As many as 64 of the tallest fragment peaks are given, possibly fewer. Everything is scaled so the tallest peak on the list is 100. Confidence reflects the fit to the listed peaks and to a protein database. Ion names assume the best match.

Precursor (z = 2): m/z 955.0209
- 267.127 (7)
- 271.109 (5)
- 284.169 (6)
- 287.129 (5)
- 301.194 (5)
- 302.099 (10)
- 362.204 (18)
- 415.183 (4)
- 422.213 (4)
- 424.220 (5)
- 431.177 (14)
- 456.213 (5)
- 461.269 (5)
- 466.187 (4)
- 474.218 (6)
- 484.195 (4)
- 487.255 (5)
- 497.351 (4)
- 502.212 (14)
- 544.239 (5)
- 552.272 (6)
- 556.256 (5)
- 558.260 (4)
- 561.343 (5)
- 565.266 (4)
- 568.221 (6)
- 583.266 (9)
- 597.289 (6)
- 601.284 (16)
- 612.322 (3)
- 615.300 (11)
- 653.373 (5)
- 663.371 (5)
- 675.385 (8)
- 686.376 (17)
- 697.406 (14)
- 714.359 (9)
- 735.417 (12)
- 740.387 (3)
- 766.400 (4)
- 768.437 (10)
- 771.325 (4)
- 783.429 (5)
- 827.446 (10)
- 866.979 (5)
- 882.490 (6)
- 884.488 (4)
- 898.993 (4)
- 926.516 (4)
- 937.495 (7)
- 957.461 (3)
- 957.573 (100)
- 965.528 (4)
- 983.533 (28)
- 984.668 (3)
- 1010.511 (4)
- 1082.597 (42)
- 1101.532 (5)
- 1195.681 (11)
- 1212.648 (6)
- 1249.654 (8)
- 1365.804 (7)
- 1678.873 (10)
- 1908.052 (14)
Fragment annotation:
- y3 +TNK, 362.204
- y4 +V, 461.269
- y6 +HV, 697.406
- y7 +A, 768.437
- y8 +N, 882.490
- y9 +T, 983.533
- y10 +V, 1082.597
- y11 +I, 1195.681
- y13 +GL, 1365.804
- b6, 601.284
- b7 +L, 714.359
- b8 +I, 827.446
- b9 +V, 926.516
- b12 +TNA, 1212.648
- y9-18, 965.528
- y16-18, 1678.873
- b6-18, 583.266
- a7, 686.376
- internal-EDG, 302.099
- internal-EDGL, 415.183
- internal-NAHV, 422.213
- internal-VSED, 431.177
Shortlist:
  IVSEDGLIVTNAHVVTNK (confident)
Elemental formula: C83H141N23O28 | Theoretical neutral mass: 1908.0316 Da | Mass error: -2.3 ppm | Share of listed intensity explained: 43% | Backbone bonds with an ion: 10 of 17 | Neutral mass: 1908.027 Da | Specificity: one end was not made by the enzyme | Order taken from the database: I1-D5, H13-V14, T16-K18

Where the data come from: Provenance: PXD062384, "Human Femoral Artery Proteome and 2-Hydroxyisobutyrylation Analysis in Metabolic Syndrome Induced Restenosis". This one is from Homo sapiens. The protein sample was treated with trypsin for digestion. What were the spectra measured on? timsTOF Pro. Processing: isotope clusters collapsed and converted to charge 1; other peaks left as measured.